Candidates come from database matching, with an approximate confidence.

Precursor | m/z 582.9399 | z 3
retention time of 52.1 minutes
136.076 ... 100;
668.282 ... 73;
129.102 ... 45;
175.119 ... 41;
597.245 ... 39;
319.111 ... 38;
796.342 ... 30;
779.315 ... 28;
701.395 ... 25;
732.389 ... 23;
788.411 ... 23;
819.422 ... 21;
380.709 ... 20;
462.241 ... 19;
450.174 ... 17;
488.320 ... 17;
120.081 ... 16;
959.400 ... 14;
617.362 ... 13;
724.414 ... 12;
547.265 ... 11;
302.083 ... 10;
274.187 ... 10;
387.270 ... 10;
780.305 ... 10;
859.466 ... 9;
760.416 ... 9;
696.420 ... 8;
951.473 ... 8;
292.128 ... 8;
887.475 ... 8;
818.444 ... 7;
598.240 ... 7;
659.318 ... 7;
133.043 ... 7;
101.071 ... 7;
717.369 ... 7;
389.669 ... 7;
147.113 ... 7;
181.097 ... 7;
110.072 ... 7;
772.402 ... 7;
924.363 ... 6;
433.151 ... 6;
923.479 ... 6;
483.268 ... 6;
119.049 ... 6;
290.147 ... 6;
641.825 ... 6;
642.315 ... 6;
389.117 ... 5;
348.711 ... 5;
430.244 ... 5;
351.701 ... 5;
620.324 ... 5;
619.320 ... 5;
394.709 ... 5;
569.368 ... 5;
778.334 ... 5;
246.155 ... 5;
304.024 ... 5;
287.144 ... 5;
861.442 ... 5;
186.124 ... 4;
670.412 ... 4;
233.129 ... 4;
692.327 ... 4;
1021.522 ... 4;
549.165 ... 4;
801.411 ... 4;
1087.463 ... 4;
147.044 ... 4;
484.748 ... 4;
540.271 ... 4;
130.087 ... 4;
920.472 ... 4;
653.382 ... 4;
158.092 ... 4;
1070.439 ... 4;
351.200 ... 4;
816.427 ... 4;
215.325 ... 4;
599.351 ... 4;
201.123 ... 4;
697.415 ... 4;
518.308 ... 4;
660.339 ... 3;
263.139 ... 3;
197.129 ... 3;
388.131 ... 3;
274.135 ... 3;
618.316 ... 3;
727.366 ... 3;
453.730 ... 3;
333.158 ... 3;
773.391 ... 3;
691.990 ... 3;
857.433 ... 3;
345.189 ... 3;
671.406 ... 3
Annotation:
- Imm-Q, 101.07
- Imm-F, 120.08
- Imm-C(cam), 133.04
- Imm-Y, 136.08
- y(1)-NH3, 158.09
- y(1), 175.12
- b(4)^2+, 274.14
- y(2), 290.15
- int(YQ), 292.13
- y(6)-H2O^2+, 389.67
- b(7)^2+, 394.71
- y(3)-NH3, 433.15
- y(3), 450.17
- b(4)-CH4SO, 483.27
- b(9)^2+, 540.27
- b(4), 547.27
- y(4), 597.25
- b(5), 660.34
- y(5), 668.28
- b(6), 717.37
- b(7)-CH4SO, 724.41
- a(7), 760.42
- y(6)-H2O, 778.33
- y(6)-NH3, 779.32
- b(7), 788.41
- y(6), 796.34
- b(8)-CH4SO, 887.48
- a(8), 923.48
- b(8), 951.47
- y(7), 959.40
- y(9)-NH3, 1070.44
- y(9), 1087.46
Best candidate: RKM[+15.9949]DLGAYQAFC[+57.0215]DR [0.99]
Monoisotopic mass: 1745.7978 Da
Error: +0.1 ppm
Explained intensity: 50%
Bond coverage: 10 of 13
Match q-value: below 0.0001
Measured neutral mass: 1745.798 Da
Residues whose order the peaks leave open: R1-D4

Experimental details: The sample under study is from Helicobacter cinaedi CCUG 18818 = ATCC BAA-847. Sample conditions: strain: ATCC BAA-847. The digestion used trypsin. Acquisition was done on Q Exactive HF.